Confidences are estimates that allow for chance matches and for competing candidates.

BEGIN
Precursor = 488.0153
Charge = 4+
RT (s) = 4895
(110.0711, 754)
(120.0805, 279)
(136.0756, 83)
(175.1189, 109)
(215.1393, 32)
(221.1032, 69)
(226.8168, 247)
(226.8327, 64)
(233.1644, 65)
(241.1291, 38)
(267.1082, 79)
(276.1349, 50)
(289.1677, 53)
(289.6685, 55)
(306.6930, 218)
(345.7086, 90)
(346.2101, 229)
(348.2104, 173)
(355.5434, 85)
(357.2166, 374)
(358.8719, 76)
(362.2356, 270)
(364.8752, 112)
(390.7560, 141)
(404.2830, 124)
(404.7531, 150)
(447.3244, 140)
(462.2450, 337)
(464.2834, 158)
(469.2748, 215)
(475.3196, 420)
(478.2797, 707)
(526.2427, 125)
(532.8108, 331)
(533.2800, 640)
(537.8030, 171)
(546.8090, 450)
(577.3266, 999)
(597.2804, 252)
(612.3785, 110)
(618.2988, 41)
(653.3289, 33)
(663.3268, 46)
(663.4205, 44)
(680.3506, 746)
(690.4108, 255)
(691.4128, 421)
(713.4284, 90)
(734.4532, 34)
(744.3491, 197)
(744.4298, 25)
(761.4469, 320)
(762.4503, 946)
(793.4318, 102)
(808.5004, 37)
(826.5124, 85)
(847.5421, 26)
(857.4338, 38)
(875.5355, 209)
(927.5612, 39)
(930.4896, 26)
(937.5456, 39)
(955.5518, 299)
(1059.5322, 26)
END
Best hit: (+304.21)-GIHTLEHLFAGFM(+15.99)R, probability 99%
PTMs: a TMTpro tag on the N-terminus and oxidation on M13; Molecular formula: C83[13C]7H138N22[15N]2O22S; Monoisotopic mass: 1948.0314 Da; Mass error: +0.4 ppm; Intensity explained: 60%; Measured neutral mass: 1948.032 Da; Residues the ladder does not order: G11-M13
Peak annotations:
175.1189,y1
526.2427,y4
597.2804,y5
744.3491,y6
857.4338,y7
362.2356,b1
475.3196,b2
612.3785,b3
306.6930,b3++
713.4284,b4
357.2166,b4++
826.5124,b5
955.5518,b6
478.2797,b6++
546.8090,b7++
364.8752,b7+++
462.2450,y4-CH4SO
533.2800,y5-CH4SO
680.3506,y6-CH4SO
793.4318,y7-CH4SO
930.4896,y8-CH4SO
1059.5322,y9-CH4SO
348.2104,b4-H2O++
808.5004,b5-H2O
404.7531,b5-H2O++
937.5456,b6-H2O
469.2748,b6-H2O++
537.8030,b7-H2O++
447.3244,a2
927.5612,a6
215.1393,int(TL)
267.1082,int(EH)
276.1349,int(FAG)
110.0711,immonium H
120.0805,immonium F

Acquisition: Digestion was done with trypsin. Data acquired on Orbitrap Fusion Lumos.